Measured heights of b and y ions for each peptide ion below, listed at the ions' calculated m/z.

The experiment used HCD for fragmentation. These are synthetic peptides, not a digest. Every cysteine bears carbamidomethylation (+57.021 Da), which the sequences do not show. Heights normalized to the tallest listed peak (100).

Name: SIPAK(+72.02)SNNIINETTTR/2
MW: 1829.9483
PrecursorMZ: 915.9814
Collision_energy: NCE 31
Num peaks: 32
175.119 12 y1
201.123 8 b2
276.167 6 y2
298.176 3 b3
369.213 64 b4
377.214 12 y3
478.262 22 y4
569.329 4 b5
588.304 1 y10²⁺
607.305 12 y5
631.820 1 y11²⁺
677.354 1 b12²⁺
721.348 41 y6
731.878 10 y12²⁺
767.397 1 y13²⁺
770.404 3 b7
815.923 100 y14²⁺
834.432 55 y7
872.465 2 y15²⁺
884.447 1 b8
947.516 17 y8
997.531 1 b9
1061.559 16 y9
1110.615 1 b10
1175.601 24 y10
1224.658 1 b11
1262.634 67 y11
1353.701 1 b12
1454.749 1 b13
1462.750 14 y12
1533.787 9 y13
1630.839 11 y14

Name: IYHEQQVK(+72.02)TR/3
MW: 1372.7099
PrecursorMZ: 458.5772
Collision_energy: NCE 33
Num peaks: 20
175.119 19 y1
238.645 4 y3²⁺
276.167 36 y2
277.155 1 b2
288.179 2 y4²⁺
336.161 7 b5²⁺
400.190 2 b6²⁺
414.214 16 b3
476.283 100 y3
543.256 11 b4
549.289 13 y8²⁺
549.783 12 b8²⁺
575.351 47 y4
630.820 7 y9²⁺
671.315 18 b5
703.410 14 y5
799.373 12 b6
831.468 11 y6
898.442 2 b7
960.511 25 y7

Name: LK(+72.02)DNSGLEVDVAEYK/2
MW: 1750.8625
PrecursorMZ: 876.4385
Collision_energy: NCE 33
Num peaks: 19
147.113 34 y1
310.176 75 y2
314.207 92 b2
429.234 53 b3
439.219 20 y3
510.256 85 y4
543.277 11 b4
609.324 50 y5
630.309 10 b5
687.331 9 b6
724.351 55 y6
823.420 48 y7
952.462 61 y8
1065.546 22 y9
1122.568 78 y10
1143.553 10 b10
1209.600 50 y11
1323.643 44 y12
1438.670 100 y13

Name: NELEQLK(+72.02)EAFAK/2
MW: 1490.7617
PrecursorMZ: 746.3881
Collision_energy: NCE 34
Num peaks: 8
147.113 100 y1
218.150 11 y2
244.093 21 b2
357.177 53 b3
486.219 29 b4
614.278 42 b5
727.362 36 b6
1377.726 11 y11

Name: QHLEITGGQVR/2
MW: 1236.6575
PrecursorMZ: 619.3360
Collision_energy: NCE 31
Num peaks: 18
175.119 100 y1
266.125 26 b2
311.171 1 b5²⁺
379.209 10 b3
390.206 1 b7²⁺
402.246 1 y3
459.267 4 y4
508.251 3 b4
516.289 25 y5
555.307 28 y10²⁺
617.337 61 y6
621.336 8 b5
722.383 1 b6
730.421 48 y7
859.463 48 y8
964.485 4 b9
972.547 66 y9
1063.553 2 b10

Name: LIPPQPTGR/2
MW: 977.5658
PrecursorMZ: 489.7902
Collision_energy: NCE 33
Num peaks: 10
175.119 4 y1
227.175 4 b2
232.140 2 y2
328.180 28 y6²⁺
333.188 1 y3
376.706 100 y7²⁺
430.241 28 y4
558.299 6 y5
655.352 24 y6
752.405 33 y7